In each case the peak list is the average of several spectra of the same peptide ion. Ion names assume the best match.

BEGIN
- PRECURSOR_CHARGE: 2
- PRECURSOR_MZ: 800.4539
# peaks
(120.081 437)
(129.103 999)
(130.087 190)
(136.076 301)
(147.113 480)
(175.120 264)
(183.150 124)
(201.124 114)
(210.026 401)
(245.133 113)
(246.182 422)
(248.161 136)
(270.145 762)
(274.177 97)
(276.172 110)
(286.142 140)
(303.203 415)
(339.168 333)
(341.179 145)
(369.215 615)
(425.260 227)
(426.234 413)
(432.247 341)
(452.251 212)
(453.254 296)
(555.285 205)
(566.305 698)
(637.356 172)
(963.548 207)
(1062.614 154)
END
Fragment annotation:
y1	147.113
y5	566.305
y10	1062.614
b2	276.172
b5	637.356
b8	963.548
y1-H2O	129.103
y1-NH3	130.087
y2-NH3	201.124
F immonium	120.081
Y immonium	136.076
Candidate: KFYVVVNIAPHNAK, 90%
Modified residues: none | Bond coverage: 6 of 13 | Species: Escherichia coli | Residues the ladder does not order: K1-F2, Y3-V4, V6-I8, P10-A13

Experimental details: The biological source of the sample is Escherichia coli. Fragmentation | HCD.